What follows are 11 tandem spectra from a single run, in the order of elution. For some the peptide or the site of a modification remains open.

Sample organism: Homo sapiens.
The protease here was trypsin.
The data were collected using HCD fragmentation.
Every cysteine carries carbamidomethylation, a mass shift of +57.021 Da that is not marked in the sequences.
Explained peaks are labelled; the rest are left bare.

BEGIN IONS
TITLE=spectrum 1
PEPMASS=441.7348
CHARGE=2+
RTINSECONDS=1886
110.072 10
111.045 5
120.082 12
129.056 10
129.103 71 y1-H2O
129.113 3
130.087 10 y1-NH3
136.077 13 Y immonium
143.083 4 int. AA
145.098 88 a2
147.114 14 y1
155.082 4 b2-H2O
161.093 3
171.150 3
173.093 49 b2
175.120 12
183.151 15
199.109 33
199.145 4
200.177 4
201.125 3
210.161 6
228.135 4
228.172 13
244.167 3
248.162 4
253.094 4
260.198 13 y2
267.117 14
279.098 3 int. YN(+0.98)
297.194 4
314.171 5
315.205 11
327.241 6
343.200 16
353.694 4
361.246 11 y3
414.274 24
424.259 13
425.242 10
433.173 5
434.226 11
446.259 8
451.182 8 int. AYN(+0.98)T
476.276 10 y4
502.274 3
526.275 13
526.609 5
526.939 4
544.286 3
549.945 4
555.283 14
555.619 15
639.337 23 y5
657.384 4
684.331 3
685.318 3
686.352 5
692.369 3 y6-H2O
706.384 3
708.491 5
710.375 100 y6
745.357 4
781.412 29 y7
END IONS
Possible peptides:
* TAAYN(+0.98)TLK (near certain, 99%)
Mods: deamidation on N5; Monoisotopic mass: 881.4494 Da; Precursor mass error: +6.3 ppm; Protein match: V-type proton ATPase subunit C 2 (ATP6V1C2, Q8NEY4); Protein positions: 139-146; Species: Homo sapiens; Neutral mass: 881.455 Da; Residues the ladder does not order: none

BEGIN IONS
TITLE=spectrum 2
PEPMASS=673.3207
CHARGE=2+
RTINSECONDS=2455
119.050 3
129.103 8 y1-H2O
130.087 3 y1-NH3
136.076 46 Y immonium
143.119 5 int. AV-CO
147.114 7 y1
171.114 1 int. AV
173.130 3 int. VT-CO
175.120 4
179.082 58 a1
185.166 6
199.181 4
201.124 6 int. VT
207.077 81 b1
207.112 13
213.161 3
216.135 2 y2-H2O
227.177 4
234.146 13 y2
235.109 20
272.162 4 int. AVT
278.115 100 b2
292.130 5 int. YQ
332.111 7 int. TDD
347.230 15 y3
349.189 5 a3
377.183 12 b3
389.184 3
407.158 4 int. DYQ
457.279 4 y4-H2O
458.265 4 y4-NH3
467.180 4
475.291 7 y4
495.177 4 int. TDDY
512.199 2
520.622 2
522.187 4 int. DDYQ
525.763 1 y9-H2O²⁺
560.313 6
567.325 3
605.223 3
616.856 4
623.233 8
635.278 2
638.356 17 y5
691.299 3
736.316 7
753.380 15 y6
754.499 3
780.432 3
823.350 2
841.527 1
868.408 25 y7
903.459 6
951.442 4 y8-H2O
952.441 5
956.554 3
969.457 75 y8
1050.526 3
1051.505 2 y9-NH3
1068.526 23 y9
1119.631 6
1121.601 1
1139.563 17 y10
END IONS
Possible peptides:
* (+43.01)-YAVTDDYQLSK (near certain, 99%)
Mods: carbamylation on the N-terminus; Monoisotopic mass: 1344.6198 Da; Precursor mass error: +5.3 ppm; Protein match: MAP kinase-activated protein kinase 3 (MAPKAPK3, Q16644); Protein positions: 37-47; Species: Homo sapiens; Neutral mass: 1344.627 Da; Residues the ladder does not order: none

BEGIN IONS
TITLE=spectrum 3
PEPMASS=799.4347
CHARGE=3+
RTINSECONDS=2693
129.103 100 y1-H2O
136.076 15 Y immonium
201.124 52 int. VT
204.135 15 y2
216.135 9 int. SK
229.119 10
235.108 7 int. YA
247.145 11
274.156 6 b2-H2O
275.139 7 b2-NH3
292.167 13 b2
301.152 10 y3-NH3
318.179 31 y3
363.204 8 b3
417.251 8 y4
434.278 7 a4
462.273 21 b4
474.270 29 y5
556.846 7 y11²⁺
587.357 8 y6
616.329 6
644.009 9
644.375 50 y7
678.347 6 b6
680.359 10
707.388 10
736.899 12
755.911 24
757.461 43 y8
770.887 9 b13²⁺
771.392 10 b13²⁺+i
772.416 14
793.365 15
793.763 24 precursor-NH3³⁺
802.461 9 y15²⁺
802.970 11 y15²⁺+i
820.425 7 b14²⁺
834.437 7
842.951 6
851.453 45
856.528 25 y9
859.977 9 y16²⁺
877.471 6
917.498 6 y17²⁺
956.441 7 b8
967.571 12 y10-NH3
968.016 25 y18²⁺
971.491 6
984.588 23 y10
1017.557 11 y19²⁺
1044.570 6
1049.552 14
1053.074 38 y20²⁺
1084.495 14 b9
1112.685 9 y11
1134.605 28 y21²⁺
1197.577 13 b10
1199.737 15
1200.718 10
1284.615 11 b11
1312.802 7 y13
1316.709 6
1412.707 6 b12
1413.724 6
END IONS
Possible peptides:
* KYAVTDDYQLSKQVLGLGVNGK (near certain, 99%)
Mods: none; Monoisotopic mass: 2395.2747 Da; Precursor mass error: +3.1 ppm; Protein match: MAP kinase-activated protein kinase 3 (MAPKAPK3, Q16644); Protein positions: 36-57; Species: Homo sapiens; Neutral mass: 2395.282 Da; Residues the ladder does not order: G21-K22

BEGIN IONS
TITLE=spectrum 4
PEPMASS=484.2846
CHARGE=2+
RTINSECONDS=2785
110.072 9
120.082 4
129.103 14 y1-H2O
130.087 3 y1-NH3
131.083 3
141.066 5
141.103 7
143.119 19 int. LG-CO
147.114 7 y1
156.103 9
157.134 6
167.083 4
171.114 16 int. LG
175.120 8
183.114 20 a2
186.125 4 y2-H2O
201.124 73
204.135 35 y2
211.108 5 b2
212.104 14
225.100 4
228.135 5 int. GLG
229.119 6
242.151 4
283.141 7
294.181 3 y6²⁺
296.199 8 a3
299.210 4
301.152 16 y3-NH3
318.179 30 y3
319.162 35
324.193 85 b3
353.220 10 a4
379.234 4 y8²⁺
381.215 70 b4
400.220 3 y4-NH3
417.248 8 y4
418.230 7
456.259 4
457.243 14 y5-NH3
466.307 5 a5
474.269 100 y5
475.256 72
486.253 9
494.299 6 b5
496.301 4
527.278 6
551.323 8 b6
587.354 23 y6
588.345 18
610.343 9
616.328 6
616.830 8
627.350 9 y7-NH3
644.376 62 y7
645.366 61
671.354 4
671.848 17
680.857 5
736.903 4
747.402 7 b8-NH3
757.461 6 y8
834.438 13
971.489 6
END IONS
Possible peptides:
* (-17.03)-QVLGLGVNGK (near certain, 99%)
Mods: cyclisation to pyroglutamate on the N-terminus; Monoisotopic mass: 966.5498 Da; Precursor mass error: +5.0 ppm; Protein match: MAP kinase-activated protein kinase 3 (MAPKAPK3, Q16644); Protein positions: 48-57; Species: Homo sapiens; Neutral mass: 966.555 Da; Residues the ladder does not order: Q1-V2

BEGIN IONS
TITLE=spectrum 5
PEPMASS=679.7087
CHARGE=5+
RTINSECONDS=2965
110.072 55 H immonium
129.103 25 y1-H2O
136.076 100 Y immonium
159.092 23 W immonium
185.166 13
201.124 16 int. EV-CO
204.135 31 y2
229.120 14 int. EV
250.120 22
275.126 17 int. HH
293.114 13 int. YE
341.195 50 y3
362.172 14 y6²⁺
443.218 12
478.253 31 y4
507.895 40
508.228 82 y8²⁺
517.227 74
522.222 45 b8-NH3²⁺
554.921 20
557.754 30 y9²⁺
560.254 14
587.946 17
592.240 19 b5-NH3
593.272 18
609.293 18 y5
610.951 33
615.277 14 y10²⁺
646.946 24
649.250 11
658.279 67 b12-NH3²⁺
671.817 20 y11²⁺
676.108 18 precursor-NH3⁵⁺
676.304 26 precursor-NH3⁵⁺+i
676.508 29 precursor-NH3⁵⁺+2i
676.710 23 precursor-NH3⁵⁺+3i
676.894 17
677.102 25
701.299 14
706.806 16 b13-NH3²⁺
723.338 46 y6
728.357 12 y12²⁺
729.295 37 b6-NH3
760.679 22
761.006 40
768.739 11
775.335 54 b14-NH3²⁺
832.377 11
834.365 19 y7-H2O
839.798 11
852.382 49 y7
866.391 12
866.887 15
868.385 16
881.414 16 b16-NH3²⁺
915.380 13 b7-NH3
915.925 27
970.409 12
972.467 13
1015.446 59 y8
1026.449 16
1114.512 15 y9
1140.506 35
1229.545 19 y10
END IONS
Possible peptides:
* QEVDHHWQASGGPHIVCILDVYENMHHGK at M+1 (toss-up, 40%)
* Q(+0.98)EVDHHWQASGGPHIVCILDVYENMHHGK (long shot, 35%)
* QEVDHHWQ(+0.98)ASGGPHIVCILDVYENMHHGK (long shot, 15%)
Protein match: MAP kinase-activated protein kinase 3 (MAPKAPK3, Q16644); Protein positions: 83-111; Species: Homo sapiens; Neutral mass: 3393.507 Da (M+1 peak)

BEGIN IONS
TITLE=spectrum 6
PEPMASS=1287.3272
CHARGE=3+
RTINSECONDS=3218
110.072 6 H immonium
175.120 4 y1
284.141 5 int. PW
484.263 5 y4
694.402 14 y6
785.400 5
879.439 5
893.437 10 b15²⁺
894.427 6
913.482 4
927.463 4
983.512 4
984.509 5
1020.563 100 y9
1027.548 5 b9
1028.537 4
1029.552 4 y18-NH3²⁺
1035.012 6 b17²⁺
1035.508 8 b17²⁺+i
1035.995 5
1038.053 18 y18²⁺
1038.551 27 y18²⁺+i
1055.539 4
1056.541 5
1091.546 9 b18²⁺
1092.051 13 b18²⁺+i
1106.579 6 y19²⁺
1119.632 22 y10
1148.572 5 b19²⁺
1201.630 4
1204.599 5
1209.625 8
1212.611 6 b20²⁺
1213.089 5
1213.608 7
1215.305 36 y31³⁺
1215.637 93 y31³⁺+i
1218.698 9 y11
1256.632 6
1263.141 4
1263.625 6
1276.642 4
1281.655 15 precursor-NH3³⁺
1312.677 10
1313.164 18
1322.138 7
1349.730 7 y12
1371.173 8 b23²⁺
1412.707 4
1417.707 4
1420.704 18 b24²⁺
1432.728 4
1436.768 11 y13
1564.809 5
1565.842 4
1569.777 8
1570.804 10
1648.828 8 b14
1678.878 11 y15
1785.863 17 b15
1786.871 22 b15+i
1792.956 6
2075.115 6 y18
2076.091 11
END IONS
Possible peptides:
* TDPTERLTITQFMNHPWINQSMVVPQTPLHTAR (very likely, 90%)
Mods: none; Monoisotopic mass: 3858.9298 Da; Precursor mass error: +7.8 ppm; Protein match: MAP kinase-activated protein kinase 3 (MAPKAPK3, Q16644); Protein positions: 287-319; Species: Homo sapiens; Neutral mass: 3858.960 Da; Residues the ladder does not order: T1-D2, P3-I9, T10-N14, P16-W17, P25-T27, P28-L29, H30-A32

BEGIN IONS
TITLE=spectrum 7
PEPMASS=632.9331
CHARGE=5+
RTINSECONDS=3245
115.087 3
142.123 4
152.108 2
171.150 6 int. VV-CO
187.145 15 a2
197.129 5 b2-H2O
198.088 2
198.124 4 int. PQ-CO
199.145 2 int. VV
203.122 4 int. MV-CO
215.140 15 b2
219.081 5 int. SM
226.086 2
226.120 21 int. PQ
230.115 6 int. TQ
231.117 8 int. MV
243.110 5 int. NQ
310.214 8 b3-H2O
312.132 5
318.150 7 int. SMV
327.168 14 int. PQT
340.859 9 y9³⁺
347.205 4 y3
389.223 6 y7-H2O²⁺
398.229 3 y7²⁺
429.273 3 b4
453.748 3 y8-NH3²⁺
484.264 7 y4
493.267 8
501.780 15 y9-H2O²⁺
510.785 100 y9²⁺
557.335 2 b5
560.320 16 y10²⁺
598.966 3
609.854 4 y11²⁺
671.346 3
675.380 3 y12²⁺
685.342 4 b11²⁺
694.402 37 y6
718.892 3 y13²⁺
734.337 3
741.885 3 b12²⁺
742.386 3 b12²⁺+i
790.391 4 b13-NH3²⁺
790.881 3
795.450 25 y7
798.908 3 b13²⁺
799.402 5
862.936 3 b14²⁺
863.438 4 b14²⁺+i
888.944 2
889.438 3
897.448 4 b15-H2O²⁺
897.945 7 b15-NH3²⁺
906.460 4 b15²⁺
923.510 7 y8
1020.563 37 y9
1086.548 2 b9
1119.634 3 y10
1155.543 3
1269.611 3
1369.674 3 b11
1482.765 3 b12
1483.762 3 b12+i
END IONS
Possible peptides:
* LTITQFMNHPWINQSMVVPQTPLHTAR (near certain, 99%)
Mods: none; Monoisotopic mass: 3159.6110 Da; Precursor mass error: +5.7 ppm; Protein match: MAP kinase-activated protein kinase 3 (MAPKAPK3, Q16644); Protein positions: 293-319; Species: Homo sapiens; Neutral mass: 3159.629 Da; Residues the ladder does not order: L1-T2, I3-T4, F6-H9, P10-W11, P22-L23, T25-R27

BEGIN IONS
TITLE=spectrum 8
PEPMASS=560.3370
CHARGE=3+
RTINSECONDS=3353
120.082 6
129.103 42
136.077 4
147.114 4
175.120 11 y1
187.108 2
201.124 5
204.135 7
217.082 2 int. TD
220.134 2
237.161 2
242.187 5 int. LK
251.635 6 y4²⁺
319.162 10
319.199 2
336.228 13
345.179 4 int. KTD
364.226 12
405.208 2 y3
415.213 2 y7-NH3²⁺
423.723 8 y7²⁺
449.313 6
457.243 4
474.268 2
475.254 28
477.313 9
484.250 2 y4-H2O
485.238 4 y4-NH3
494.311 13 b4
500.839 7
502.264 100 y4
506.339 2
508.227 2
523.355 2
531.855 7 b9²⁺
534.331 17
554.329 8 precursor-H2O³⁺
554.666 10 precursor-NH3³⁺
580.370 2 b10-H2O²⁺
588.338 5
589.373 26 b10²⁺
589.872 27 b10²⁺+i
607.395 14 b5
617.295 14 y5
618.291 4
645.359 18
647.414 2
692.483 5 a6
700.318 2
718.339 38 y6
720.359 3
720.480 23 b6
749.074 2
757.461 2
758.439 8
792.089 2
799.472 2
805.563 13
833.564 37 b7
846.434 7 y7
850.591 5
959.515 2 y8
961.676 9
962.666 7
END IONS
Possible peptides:
* (-17.03)-QLIRLLLKTDPTER (near certain, 99%)
Mods: cyclisation to pyroglutamate on the N-terminus; Monoisotopic mass: 1677.9778 Da; Precursor mass error: +6.8 ppm; Protein match: MAP kinase-activated protein kinase 3 (MAPKAPK3, Q16644); Protein positions: 279-292; Species: Homo sapiens; Neutral mass: 1677.989 Da; Residues the ladder does not order: Q1-R4, T12-E13

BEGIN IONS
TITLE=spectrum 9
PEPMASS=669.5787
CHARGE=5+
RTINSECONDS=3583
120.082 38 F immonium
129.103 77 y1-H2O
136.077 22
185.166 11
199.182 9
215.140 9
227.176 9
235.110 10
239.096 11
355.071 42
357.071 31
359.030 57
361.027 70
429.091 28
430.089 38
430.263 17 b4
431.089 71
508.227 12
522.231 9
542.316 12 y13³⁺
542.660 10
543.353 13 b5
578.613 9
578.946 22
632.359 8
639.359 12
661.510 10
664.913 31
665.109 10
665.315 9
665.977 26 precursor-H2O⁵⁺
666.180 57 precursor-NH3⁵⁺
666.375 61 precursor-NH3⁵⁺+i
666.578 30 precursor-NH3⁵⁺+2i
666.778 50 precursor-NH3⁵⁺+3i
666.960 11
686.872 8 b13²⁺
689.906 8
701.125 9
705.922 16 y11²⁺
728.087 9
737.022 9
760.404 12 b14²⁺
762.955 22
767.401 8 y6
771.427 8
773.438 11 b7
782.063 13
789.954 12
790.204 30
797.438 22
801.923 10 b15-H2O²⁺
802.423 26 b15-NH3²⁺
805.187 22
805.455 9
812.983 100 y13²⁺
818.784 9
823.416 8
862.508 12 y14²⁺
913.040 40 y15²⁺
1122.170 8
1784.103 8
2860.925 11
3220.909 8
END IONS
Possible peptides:
* STKLITEDKEGGLFTVTLFRKVIEDFKTK (very likely, 90%)
Mods: none; Monoisotopic mass: 3342.8439 Da; Precursor mass error: +3.9 ppm; Protein match: V-type proton ATPase subunit C 2 (ATP6V1C2, Q8NEY4); Protein positions: 211-239; Species: Homo sapiens; Neutral mass: 3342.857 Da; Residues the ladder does not order: S1-L4, T6-E7, D8-L13, T17-L18, F19-I23, E24-K29

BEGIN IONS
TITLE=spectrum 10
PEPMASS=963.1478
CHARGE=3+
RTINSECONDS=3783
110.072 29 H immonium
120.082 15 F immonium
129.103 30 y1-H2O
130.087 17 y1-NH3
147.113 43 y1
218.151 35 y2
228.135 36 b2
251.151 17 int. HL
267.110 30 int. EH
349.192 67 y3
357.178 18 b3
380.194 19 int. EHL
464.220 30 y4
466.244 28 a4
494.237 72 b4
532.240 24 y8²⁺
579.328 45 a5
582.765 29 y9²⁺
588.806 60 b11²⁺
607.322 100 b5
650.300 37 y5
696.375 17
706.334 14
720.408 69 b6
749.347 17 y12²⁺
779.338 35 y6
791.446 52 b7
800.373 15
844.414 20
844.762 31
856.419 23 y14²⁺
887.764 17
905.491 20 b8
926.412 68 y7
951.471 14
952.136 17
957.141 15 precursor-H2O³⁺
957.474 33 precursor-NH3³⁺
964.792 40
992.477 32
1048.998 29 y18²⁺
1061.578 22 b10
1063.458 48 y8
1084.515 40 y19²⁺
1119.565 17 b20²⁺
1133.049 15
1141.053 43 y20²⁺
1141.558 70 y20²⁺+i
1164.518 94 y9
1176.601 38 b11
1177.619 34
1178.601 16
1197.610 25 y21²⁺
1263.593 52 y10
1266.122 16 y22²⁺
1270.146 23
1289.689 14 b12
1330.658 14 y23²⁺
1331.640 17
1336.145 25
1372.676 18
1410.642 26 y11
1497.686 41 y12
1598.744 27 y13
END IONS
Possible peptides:
* VQEHLLANGVDLTSFVTHFEWDMAK (near certain, 99%)
Mods: none; Monoisotopic mass: 2886.4011 Da; Precursor mass error: +7.1 ppm; Protein match: V-type proton ATPase subunit C 2 (ATP6V1C2, Q8NEY4); Protein positions: 86-110; Species: Homo sapiens; Neutral mass: 2886.422 Da; Residues the ladder does not order: V1-Q2, G9-V10

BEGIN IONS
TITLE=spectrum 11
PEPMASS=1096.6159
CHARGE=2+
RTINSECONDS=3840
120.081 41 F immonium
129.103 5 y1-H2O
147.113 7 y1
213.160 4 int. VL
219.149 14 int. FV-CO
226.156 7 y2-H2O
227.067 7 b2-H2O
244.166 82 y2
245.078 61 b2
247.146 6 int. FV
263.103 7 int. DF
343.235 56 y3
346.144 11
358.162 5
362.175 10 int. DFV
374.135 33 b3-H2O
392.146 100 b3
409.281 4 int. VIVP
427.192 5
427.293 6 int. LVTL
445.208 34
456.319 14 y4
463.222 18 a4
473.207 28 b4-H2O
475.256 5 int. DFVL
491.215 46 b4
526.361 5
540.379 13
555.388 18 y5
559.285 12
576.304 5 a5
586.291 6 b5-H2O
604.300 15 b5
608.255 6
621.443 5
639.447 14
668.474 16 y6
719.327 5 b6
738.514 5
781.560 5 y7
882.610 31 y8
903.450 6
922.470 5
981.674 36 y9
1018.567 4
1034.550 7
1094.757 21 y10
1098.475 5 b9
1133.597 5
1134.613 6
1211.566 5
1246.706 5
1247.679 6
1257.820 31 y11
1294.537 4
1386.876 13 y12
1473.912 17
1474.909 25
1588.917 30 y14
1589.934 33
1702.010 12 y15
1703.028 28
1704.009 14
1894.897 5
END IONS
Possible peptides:
* EDFVLDSEYLVTLLVIVPK (near certain, 99%)
Mods: none; Monoisotopic mass: 2191.2028 Da; Precursor mass error: +6.6 ppm; Protein match: V-type proton ATPase subunit C 2 (ATP6V1C2, Q8NEY4); Protein positions: 172-190; Species: Homo sapiens; Neutral mass: 2191.217 Da; Residues the ladder does not order: E1-D2